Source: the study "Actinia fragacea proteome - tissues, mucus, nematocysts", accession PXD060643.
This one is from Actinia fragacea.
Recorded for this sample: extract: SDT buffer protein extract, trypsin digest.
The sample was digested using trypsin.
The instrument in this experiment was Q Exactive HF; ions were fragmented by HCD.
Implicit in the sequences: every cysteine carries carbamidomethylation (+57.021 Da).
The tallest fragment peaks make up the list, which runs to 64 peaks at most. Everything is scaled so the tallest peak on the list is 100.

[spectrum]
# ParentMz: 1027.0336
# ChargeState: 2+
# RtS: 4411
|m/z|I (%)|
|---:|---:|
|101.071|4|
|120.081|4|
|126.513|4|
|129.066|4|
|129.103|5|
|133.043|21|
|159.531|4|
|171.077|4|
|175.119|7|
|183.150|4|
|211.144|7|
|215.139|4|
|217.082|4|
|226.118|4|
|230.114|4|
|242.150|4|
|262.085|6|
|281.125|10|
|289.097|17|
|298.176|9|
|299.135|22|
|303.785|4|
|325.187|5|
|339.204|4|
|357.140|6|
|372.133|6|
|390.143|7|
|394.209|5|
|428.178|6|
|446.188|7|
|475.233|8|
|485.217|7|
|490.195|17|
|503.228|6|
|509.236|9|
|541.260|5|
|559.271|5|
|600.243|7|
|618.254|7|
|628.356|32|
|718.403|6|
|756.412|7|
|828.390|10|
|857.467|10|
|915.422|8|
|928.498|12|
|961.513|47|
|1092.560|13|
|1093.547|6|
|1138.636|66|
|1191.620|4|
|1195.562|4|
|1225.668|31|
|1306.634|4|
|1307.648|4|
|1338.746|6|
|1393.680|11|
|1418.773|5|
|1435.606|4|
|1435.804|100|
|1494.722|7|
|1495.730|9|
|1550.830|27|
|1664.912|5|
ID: GACTLDPLSPLATQPGWIR
Assignment confidence: confident
Mods: only the fixed ones
Precursor error: +3.1 ppm
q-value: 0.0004
Measured neutral mass: 2052.053 Da
Ion assignments:
175.12 y1
628.36 y5
756.41 y6
857.47 y7
928.50 y8
1138.64 y10
1225.67 y11
1338.75 y12
1435.80 y13
718.40 y13^2
1550.83 y14
129.07 b2
289.10 b3
390.14 b4
503.23 b5
618.25 b6
828.39 b8
915.42 b9
1418.77 y13-NH3
372.13 b4-H2O
485.22 b5-H2O
600.24 b6-H2O
101.07 a2
475.23 a5
183.15 internal PL-CO
211.14 internal PL
215.14 internal TL
226.12 internal QP
230.11 internal TQ
262.09 internal CT
298.18 internal PLS
490.20 internal CTLD
133.04 Imm-C(cam)